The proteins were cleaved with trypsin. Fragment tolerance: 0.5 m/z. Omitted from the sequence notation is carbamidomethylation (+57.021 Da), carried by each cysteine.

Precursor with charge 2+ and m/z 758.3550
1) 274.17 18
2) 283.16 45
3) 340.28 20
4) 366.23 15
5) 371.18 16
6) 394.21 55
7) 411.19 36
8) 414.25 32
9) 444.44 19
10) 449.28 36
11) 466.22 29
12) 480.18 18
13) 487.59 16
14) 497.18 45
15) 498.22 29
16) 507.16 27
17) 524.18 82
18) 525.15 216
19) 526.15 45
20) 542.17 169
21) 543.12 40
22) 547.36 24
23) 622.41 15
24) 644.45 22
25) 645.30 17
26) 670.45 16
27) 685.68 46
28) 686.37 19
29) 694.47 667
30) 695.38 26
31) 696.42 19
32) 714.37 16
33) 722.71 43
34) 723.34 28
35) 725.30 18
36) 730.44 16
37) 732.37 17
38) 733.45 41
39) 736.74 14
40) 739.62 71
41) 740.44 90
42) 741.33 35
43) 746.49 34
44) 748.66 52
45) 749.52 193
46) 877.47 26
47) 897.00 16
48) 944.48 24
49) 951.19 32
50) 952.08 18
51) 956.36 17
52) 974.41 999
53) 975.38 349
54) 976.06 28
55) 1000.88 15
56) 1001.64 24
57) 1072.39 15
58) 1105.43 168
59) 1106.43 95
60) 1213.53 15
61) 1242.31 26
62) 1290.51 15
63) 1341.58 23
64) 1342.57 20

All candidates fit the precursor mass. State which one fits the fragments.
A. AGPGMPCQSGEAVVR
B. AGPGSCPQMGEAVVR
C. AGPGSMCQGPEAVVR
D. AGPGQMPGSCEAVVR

AGPGQMPGSCEAVVR, choice D. Matched b and y ions by option: 10 for A, 9 for B, 10 for C and 17 for D.

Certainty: 99%
Peak annotations:
  274.17 y2
  733.45 y6
  877.47 y8
  974.41 y9
  1105.43 y10
  694.47 y13++
  722.71 y14++
  283.16 b4
  411.19 b5
  542.17 b6
  1072.39 b11
  1341.58 b14
  394.21 b5-NH3
  524.18 b6-H2O
  525.15 b6-NH3
  749.52 p-H2O++
  526.15 b6-NH3 13C
  543.12 b6 13C
  975.38 y9 13C
  1106.43 y10 13C
  1342.57 b14 13C